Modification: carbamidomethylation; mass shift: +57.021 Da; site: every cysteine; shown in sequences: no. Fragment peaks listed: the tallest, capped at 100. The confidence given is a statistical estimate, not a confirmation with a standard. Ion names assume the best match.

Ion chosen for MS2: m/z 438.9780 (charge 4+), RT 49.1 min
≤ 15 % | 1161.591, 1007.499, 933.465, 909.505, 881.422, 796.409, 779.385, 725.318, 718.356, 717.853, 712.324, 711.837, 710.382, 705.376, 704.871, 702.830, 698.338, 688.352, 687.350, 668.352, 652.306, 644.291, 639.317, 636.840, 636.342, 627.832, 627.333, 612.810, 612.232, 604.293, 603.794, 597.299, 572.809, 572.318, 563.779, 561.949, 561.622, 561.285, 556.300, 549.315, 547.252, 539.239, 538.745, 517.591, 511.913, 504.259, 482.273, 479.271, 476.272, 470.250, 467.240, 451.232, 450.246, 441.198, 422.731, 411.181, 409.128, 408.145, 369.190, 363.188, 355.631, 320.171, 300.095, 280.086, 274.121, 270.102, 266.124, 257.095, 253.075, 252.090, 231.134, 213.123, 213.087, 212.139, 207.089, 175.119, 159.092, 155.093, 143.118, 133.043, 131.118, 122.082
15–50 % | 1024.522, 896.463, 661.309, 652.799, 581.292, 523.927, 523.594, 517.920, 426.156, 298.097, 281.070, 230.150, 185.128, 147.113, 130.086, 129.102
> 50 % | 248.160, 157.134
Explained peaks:
147.113 → y1 +K
248.160 → y2 +T
363.188 → y3 +N(+0.98)
476.272 → y4 +L
688.352 → y6 +PD
422.731 → y7 2+ +R
479.271 → y8 2+ +L
636.342 → y10 2+ +QW
704.871 → y11 2+ +H
470.250 → y11 3+
523.594 → y12 3+ +C
561.285 → y13 3+ +L
185.128 → b2 +AL
639.317 → b10 2+
129.102 → y1-H2O
130.086 → y1-NH3
230.150 → y2-H2O
231.134 → y2-NH3
627.333 → y10-H2O 2+
627.832 → y10-NH3 2+
157.134 → a2
369.190 → internal RPD
411.181 → internal LCH
426.156 → internal CHQ
441.198 → internal PDLN(+0.98)
482.273 → internal LRPD
539.239 → internal LCHQ
612.232 → internal CHQW
133.043 → Imm-C(cam)
159.092 → Imm-W
523.927 → y12 3+ M+1
636.840 → y10 2+ M+1
705.376 → y11 2+ M+1
Proposed peptide: ALCHQWLRPDLN(+0.98)TK, 99%
Modified residues: deamidation on N12; Calculated mass: 1751.8777 Da; Precursor mass error: +2.9 ppm; Backbone bonds with an ion: 11 of 13; Protein: Zinc finger protein with KRAB and SCAN domains 8 (ZKSCAN8, Q15776); Organism: Homo sapiens; Order not shown by the fragments: Q5-W6, P9-D10

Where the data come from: The sample under study is from Homo sapiens. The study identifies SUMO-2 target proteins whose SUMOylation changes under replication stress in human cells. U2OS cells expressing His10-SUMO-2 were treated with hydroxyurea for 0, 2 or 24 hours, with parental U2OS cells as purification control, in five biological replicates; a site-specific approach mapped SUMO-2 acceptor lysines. enzyme=trypsin. Fragmented using HCD.